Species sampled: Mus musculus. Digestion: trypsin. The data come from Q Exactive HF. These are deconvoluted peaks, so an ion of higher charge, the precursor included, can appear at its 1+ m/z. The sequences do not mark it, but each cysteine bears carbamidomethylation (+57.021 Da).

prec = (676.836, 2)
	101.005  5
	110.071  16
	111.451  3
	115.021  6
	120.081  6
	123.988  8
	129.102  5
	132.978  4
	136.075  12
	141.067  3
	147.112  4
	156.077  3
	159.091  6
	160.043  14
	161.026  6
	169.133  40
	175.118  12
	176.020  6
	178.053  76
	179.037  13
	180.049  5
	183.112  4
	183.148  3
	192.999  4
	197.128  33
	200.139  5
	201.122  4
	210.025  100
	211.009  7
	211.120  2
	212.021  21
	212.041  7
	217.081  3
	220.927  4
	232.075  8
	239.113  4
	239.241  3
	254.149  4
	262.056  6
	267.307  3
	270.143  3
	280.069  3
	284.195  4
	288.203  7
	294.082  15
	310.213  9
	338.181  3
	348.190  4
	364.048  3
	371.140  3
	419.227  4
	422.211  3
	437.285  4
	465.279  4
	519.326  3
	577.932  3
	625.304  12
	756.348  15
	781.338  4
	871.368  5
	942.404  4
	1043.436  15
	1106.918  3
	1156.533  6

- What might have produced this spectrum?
  1) PVLTADMPHSER, probability 0.99

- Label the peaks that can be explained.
  169.133 [a2] | 197.128 [b2] | 110.071 [immonium H] | 756.348 [y6] | 625.304 [y5] | 175.118 [y1] | 310.213 [b3] | 1156.533 [y10] | 871.368 [y7] | 942.404 [y8]

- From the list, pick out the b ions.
  b2 and b3.

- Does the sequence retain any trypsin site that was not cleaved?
  Missed cleavages: none.

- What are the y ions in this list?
  y1, y5, y6, y7, y8 and y10.